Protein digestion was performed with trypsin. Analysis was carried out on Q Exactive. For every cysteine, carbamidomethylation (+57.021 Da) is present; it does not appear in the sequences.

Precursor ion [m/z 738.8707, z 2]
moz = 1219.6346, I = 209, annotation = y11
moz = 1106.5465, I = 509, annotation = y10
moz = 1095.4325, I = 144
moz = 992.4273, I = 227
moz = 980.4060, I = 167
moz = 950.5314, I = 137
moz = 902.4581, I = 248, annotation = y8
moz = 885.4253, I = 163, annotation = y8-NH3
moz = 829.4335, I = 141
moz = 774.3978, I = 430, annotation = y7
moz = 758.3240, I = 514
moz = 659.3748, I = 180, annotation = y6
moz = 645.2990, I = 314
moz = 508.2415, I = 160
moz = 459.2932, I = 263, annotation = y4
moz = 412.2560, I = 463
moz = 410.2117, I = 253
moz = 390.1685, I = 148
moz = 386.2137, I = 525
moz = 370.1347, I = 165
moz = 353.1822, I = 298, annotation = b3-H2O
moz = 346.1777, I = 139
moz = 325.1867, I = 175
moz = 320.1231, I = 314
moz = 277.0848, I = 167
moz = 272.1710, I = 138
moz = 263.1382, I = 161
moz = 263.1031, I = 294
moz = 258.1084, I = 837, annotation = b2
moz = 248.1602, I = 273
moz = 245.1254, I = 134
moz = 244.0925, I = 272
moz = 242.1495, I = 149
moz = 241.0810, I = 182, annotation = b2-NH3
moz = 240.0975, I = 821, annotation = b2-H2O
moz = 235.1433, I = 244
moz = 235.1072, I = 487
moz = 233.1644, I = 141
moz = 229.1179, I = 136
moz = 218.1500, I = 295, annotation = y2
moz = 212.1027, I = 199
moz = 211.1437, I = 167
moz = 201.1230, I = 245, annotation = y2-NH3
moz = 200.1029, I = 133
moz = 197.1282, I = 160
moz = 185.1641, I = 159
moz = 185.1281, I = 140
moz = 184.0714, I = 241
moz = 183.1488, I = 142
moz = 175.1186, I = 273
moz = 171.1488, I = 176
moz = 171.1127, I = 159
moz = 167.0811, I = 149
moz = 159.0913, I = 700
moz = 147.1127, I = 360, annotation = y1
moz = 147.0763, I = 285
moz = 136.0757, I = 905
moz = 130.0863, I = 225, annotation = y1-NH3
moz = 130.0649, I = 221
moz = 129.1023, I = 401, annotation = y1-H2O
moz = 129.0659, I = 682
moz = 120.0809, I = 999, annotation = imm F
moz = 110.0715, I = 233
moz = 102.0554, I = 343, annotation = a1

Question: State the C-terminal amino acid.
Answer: It is lysine (K).

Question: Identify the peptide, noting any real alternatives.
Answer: EQIGFQDAEQLAK
Match probability: 99%
Other candidates: none close
Probably mixed in: DFGYSFPCDGPGR/2 at m/z 737.81, with y1 175.1186, b2 263.1031, b3 320.1231, y4 386.2137, y7 758.3240, y9 992.4273